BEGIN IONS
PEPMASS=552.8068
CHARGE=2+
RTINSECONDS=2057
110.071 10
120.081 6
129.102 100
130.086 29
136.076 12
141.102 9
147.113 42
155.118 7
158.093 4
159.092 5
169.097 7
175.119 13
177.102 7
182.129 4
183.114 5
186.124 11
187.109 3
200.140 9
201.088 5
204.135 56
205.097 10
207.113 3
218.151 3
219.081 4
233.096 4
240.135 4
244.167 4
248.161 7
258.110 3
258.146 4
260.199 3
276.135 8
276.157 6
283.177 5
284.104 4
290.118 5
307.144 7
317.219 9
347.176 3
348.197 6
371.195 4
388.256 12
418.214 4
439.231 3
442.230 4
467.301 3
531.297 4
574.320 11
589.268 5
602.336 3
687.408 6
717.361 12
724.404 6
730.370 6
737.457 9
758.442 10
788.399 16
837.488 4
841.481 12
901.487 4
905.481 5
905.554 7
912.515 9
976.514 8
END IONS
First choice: KAM(+15.99)AIADALGK
How sure: very strong
Modified residues: oxidation on M3
Chemical formula: C47H85N13O15S
Monoisotopic mass: 1103.6009 Da
Precursor mass error: -1.7 ppm
Precursor neutral mass: 1103.599 Da
Residues the ladder does not order: none
What each peak is: 129.102 (y1-H2O), 204.135 (y2), 147.113 (y1), 130.086 (y1-NH3), 788.399 (b8), 717.361 (b7), 388.256 (y4), 841.481 (y9-CH4SO), 186.124 (y2-H2O), 574.320 (y6), 758.442 (y8), 912.515 (y10-CH4SO), 200.140 (b2), 317.219 (y3), 976.514 (y10), 687.408 (y7), 724.404 (b8-CH4SO), 283.177 (b3-CH4SO), 290.118 (internal-AM(+15.99)A), 183.114 (b2-NH3), 905.481 (y9), 418.214 (b4), 371.195 (internal-AIAD), 531.297 (b5), 837.488 (b9-CH4SO), 901.487 (b9), 219.081 (internal-AM(+15.99)), 182.129 (b2-H2O), 602.336 (b6), 258.110 (internal-ADA), 347.176 (b3), 467.301 (b5-CH4SO), 187.109 (y2-NH3)

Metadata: Derived from Homo sapiens. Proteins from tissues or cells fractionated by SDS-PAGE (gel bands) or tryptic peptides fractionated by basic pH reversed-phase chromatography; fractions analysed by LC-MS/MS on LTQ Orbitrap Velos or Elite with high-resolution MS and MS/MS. Experimental condition: clinical group: histologically normal; time: adult; material: liver; extract: basic reversed-phase peptide fractionation; method: basic reversed-phase fractionation, LTQ Orbitrap Elite; fraction: 05. The sample was digested using trypsin. For these spectra the fragmentation method was HCD.